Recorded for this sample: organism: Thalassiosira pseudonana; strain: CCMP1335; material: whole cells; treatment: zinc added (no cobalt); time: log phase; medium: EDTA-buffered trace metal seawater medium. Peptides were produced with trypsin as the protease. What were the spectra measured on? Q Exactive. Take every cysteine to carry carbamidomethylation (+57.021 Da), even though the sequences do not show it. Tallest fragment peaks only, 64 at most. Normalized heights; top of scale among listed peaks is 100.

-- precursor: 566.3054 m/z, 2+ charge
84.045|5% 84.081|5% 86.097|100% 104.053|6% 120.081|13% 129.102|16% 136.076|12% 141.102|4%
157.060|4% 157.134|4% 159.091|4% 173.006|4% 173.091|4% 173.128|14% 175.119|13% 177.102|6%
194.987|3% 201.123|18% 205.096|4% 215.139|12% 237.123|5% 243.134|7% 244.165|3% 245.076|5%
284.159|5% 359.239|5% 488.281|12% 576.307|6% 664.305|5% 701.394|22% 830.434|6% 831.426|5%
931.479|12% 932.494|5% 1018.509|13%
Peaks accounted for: y1 at 175.119 | y3 at 359.239 | y4 at 488.281 | y6 at 701.394 | y7 at 830.434 | y8 at 931.479 | y9 at 1018.509 | b2 at 201.123 | b3-18 at 284.159 | a2 at 173.128 | internal EL-28 at 215.139 | internal EL at 243.134 | E-18 immonium at 84.045 | L/I immonium at 86.097
Candidate peptides:
#1 ISTENVELAR [99%]
PTMs: none; Chemical formula: C47H82N14O18; Precursor mass error: +2.7 ppm; Cleavages seen: 7 of 9; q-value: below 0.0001; Measured neutral mass: 1130.596 Da